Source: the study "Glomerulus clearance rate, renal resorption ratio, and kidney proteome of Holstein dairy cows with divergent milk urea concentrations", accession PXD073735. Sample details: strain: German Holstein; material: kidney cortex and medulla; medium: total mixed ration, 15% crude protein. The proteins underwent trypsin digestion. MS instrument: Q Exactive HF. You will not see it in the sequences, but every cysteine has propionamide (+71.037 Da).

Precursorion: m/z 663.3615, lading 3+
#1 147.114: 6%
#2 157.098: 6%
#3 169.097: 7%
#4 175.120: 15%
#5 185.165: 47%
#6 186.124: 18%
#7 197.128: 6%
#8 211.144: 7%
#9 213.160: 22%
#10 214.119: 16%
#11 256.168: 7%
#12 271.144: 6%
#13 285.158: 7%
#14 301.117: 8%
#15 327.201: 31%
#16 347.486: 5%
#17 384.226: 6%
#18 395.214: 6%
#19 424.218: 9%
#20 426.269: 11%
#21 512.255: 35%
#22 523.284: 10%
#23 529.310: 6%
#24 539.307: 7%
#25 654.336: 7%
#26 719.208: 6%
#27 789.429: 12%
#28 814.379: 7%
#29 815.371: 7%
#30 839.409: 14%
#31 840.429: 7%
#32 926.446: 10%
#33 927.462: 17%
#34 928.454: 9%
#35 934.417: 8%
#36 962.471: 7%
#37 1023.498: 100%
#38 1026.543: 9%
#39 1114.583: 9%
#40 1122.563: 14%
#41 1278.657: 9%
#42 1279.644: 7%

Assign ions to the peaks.
175.12 is y1; 539.31 is y4; 654.34 is y5; 839.41 is y7; 926.45 is y8; 1023.50 is y9; 512.26 is y9 2+; 1122.56 is y10; 1278.66 is y12; 213.16 is b2; 327.20 is b3; 426.27 is b4; 185.17 is a2; 157.10 is internal VG; 186.12 is internal VN-CO; 197.13 is internal VP; 214.12 is internal VN; 256.17 is internal VGV; 285.16 is internal NVA; 301.12 is internal GQD; 384.23 is internal VNVA

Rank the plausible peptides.
IVNVANVGVVPSGQDNIHR [99%]

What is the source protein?
AP-3 complex subunit beta-1 (AP3B1, Q32PG1), residues 1016 to 1034.

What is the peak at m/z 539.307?
The annotation at m/z 539.307 is y4, which stands for the last 4 residues (NIHR), charge 1+.

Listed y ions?
y1, y4, y5, y7, y8, y9, y10 and y12.

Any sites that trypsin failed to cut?
The peptide contains none.